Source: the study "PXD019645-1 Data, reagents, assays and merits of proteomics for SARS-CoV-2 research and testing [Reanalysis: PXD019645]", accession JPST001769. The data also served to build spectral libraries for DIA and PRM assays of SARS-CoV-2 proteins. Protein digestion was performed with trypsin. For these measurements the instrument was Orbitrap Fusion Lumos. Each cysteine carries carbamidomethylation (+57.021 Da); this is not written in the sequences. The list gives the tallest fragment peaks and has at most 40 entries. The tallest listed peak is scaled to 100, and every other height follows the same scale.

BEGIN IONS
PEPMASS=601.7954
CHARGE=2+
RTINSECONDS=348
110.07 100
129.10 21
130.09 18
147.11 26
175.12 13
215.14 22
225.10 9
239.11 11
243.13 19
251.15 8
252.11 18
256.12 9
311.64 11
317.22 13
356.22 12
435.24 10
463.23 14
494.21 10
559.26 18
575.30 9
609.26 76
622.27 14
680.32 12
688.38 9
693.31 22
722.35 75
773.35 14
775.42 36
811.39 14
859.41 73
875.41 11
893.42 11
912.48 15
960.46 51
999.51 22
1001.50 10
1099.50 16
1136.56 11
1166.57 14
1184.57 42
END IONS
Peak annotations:
  175.12 y1 +R
  609.26 y5
  722.35 y6 +L
  859.41 y7 +H
  960.46 y8 +T
  243.13 b2 +EL
  463.23 b4-18
  215.14 a2
  239.11 internal TH
  251.15 internal HL
  110.07 H immonium
Matches:
1) ELTHLSEMSR 0.99
Modified residues: none; Formula: C49H83N15O18S; Calculated mass: 1201.5761 Da; Intensity explained: 50%; Bonds covered: 5 of 9
Likely also present: HNNQQALSHSIEEGLK, 3+, precursor 602.30. Ions: y1 147.11, b2 252.11, y3 317.22, b4 494.21, y5 575.30, b5 622.27, y6 688.38, b6 693.31, y7 775.42, b8 893.42, y8 912.48, y9 999.51